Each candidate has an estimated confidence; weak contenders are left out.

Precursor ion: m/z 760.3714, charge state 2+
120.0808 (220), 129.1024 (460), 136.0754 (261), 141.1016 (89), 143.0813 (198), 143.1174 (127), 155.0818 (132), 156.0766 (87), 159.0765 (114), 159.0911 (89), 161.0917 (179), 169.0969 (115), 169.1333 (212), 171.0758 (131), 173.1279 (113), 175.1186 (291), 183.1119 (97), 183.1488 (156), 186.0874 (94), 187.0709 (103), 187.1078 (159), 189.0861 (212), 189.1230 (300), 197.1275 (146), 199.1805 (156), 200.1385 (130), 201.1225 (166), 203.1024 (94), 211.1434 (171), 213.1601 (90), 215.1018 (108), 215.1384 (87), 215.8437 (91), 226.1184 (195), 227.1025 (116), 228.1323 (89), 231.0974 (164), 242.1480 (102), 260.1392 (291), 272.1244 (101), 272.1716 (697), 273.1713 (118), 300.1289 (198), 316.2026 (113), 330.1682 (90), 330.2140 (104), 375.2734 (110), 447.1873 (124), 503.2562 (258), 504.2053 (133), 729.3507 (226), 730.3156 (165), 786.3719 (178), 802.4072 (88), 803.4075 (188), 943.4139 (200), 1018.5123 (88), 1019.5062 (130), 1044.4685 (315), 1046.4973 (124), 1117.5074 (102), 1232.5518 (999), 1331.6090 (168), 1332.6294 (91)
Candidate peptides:
- STTGRPEGPYADVLG [0.99]
Monoisotopic mass: 1518.7314 Da; Explained intensity: 29%; Backbone bonds with an ion: 7 of 14; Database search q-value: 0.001; Measured neutral mass: 1518.728 Da; Peptide ends: one end was not made by the enzyme; Residues the ladder does not order: S1-T2, T3-R5, P6-E7, P9-Y10, A11-D12, L14-G15
Peak labels:
* 136.0754 = immonium Y
* 161.0917 = a2
* 171.0758 = b2-H2O
* 189.0861 = b2
* 189.1230 = y2
* 272.1244 = b3-H2O
* 447.1873 = int(EGPY)
* 503.2562 = b5
* 729.3507 = b7
* 786.3719 = b8
* 1046.4973 = b10
* 1232.5518 = b12
* 1331.6090 = b13

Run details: The digest was prepared with trypsin. The instrument in this experiment was Q Exactive HF.